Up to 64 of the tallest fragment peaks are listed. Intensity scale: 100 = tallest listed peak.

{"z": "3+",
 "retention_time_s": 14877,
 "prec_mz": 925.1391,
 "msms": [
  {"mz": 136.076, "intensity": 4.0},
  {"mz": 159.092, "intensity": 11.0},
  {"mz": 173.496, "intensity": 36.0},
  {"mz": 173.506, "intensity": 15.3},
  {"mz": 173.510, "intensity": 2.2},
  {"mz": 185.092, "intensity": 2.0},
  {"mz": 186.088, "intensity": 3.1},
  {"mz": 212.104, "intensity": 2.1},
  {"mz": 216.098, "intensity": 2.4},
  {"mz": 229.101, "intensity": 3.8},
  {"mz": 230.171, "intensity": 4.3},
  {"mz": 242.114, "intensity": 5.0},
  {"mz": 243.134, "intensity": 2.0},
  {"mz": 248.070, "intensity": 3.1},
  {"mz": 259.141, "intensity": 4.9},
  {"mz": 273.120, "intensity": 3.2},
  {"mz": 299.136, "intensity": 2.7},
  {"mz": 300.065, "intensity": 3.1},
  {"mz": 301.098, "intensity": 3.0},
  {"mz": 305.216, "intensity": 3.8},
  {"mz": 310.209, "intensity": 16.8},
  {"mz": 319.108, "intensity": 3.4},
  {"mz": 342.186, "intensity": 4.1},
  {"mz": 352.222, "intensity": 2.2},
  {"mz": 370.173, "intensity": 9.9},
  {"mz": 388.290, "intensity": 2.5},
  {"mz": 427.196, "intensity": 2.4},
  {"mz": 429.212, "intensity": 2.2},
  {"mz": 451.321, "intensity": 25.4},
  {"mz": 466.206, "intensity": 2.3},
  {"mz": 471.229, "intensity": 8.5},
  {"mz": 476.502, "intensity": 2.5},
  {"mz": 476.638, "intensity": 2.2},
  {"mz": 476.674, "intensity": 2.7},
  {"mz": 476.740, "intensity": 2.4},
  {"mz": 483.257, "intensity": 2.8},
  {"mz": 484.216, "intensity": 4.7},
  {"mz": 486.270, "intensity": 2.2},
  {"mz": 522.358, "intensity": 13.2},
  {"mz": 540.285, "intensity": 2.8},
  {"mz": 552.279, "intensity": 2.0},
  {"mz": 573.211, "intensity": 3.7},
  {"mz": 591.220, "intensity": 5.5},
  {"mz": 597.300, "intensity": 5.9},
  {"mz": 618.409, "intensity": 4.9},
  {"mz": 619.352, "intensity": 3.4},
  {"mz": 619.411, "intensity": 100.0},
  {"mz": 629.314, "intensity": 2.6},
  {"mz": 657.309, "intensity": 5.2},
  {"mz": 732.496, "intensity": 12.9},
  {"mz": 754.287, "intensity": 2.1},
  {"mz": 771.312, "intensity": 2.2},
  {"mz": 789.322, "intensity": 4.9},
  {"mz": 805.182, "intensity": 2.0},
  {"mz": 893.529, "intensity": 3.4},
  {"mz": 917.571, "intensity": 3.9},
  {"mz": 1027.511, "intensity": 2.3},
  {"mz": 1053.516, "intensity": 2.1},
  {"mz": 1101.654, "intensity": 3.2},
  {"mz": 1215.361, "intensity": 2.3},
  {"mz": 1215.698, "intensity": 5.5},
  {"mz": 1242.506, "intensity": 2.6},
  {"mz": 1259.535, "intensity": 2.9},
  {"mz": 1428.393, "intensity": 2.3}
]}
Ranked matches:
1. C(+57.02)SATGNPTPMLEWIGGPSGQLPAK(+304.21)	0.99
Monoisotopic mass: 2772.3900 Da | Mass error: +2.0 ppm | Share of listed intensity explained: 68% | Cleavages seen: 12 of 23 | Species: Mus musculus | Precursor neutral mass: 2772.395 Da | Residues whose order the peaks leave open: C1-S2, T4-N6, P7-T8, P9-E12, W13-I14, P17-S18, G19-Q20
Labelled peaks:
- y3, 619.411
- y1, 451.321
- y3++, 310.209
- y2, 522.358
- y4, 732.496
- imm(W), 159.092
- int. TGNP, 370.173
- int. PMLE, 471.229
- b6, 591.220
- y10, 1215.698
- int. PMLEW, 657.309
- int. GPS, 242.114
- b8, 789.322
- int. PML, 342.186
- y6, 917.571
- tag ion, 305.216
- int. PM, 229.101
- b6-H2O, 573.211
- b3, 319.108
- int. TGN, 273.120
- y8, 1101.654
- b2, 248.070
- int. GQ, 186.088
- b3-H2O, 301.098
- b12, 1259.535
- int. PTPML, 540.285
- int. PSGQL, 483.257
- int. GGPS, 299.136
- b12-NH3, 1242.506
- b8-H2O, 771.312
- int. LEW, 429.212
- int. NP, 212.104
- int. LE, 243.134
- int. PS, 185.092

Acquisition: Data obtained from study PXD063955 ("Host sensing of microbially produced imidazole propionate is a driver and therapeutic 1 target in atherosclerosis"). The analysed material came from Mus musculus. The protease here was trypsin. Instrument and fragmentation method: Orbitrap Fusion, HCD.